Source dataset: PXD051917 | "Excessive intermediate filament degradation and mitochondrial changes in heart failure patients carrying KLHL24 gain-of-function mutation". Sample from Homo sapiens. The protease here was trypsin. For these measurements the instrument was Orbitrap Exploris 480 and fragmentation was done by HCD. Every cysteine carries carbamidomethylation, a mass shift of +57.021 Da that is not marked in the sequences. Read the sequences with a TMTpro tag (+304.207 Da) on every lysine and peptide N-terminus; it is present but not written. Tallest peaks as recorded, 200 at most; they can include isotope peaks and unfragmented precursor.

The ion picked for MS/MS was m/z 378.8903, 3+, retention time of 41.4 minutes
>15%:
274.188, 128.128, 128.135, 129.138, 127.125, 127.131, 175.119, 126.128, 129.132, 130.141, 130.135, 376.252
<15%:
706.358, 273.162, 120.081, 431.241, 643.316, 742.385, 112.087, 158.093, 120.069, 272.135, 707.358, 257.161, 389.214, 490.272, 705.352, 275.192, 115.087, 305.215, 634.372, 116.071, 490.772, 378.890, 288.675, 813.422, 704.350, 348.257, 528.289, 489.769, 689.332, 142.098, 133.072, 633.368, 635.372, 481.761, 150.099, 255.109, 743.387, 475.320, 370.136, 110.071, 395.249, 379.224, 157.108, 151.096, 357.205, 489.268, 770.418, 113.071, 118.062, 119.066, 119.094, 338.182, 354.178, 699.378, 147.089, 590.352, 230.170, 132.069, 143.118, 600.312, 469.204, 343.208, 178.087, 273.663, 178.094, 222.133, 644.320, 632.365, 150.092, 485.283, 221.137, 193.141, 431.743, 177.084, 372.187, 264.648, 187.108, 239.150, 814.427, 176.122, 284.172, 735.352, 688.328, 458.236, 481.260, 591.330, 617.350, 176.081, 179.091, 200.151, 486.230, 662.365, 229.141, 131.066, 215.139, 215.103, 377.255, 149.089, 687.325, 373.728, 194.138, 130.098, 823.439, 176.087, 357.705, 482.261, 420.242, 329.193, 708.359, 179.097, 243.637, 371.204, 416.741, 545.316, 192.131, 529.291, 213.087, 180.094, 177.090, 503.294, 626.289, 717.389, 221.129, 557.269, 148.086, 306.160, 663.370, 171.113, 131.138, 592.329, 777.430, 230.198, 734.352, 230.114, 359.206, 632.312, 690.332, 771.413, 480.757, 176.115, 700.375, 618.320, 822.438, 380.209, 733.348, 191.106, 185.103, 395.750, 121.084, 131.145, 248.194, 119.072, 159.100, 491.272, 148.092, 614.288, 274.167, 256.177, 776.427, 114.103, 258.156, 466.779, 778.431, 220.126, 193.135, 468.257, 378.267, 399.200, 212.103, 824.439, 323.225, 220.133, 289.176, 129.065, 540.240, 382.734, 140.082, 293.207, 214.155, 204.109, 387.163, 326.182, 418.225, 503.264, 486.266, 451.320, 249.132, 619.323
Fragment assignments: R-17 immonium (112.087), tag reporter (126.128), tag reporter (127.125), tag reporter (127.131), tag reporter (128.128), tag reporter (128.135), tag reporter (129.132), tag reporter (129.138), tag reporter (130.135), tag reporter (130.141), tag reporter (131.138), tag reporter (131.145), y1-18 (157.108), y1-17 (158.093), y1 (175.119), internal VD-28 (187.108), internal VD (215.103), y2-18 (256.177), y2-17 (257.161), y4-17(2+) (264.648), internal DR (272.135), y4(2+) (273.162), y4(2+) iso1 (273.663), y4(2+) iso2 (274.167), y2 (274.188), y2 iso1 (275.192), intact tag (305.215), a1 (348.257), y3-18 (371.204), y3-17 (372.187), b4(2+) (373.728), b1 (376.252), b1 iso1 (377.255), precursor(3+) (378.890), precursor(3+) iso1 (379.224), internal DRD (387.163), y3 (389.214), b5(2+) (431.241), b5(2+) iso1 (431.743), b2 (475.320), internal VDRD (486.230), y4-17 (528.289), y4-17 iso1 (529.291), y4 (545.316), b3 (590.352), y5-17 (643.316), y5-17 iso1 (644.320), y6-17 (742.385), y6-17 iso1 (743.387)
Sequence: AVDRDVR (99%)
Mods: only the fixed ones
Molecular formula: C41[13C]7H84N14[15N]2O15
Theoretical neutral mass: 1133.6478 Da
Precursor mass error: +1.2 ppm
Cleavages seen: 6 of 6
Source protein: Delta-aminolevulinic acid dehydratase (ALAD, P13716)
Protein's organism: Homo sapiens
Order not shown by the fragments: none